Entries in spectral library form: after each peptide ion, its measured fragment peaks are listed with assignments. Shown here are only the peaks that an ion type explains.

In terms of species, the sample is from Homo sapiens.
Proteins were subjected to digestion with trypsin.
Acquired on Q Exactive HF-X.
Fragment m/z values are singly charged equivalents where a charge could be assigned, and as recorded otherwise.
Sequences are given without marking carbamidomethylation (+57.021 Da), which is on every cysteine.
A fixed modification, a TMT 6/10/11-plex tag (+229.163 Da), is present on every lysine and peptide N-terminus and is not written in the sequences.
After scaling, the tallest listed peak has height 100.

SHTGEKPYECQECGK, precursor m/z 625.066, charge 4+
101.071 6 imm. Q
102.055 5 imm. E
110.072 4 imm. H
133.043 13 imm. C(cam)
136.076 3 imm. Y
227.635 4 b2++
230.171 52 tag ion
233.129 12 internal PY-CO
240.099 2 internal QE-H2O
258.110 3 internal QE
261.124 9 internal PY
272.071 7 internal EC-H2O
289.098 4 internal CQ
290.081 2 internal EC
317.203 6 b1
376.277 13 y1
390.167 8 internal PYE
400.130 1 internal ECQ-H2O
418.140 2 internal ECQ
426.268 3 a2
433.298 55 y2
454.262 13 b2
487.309 1 internal EK
527.316 2 a3
544.330 3 internal GEK
555.311 7 b3
576.303 3 y3-NH3
593.329 44 y3
612.332 5 b4
645.378 3 internal TGEK
704.362 6 y4-H2O
713.380 6 a5
722.372 18 y4
723.365 2 b5-H2O
741.375 15 b5
747.425 1 internal EKPY
832.421 3 y5-H2O
833.402 6 y5-NH3
850.431 1 y5
1070.639 27 a6
1080.623 17 b6-H2O
1098.634 100 b6
1177.675 3 b7-H2O
1195.687 12 b7
1330.756 25 a8
1358.751 20 b8
1459.798 13 a9
1469.782 5 b9-H2O
1487.794 35 b9
1619.831 11 a10
1647.826 6 b10
1747.886 3 a11
1775.885 3 b11
How sure: very strong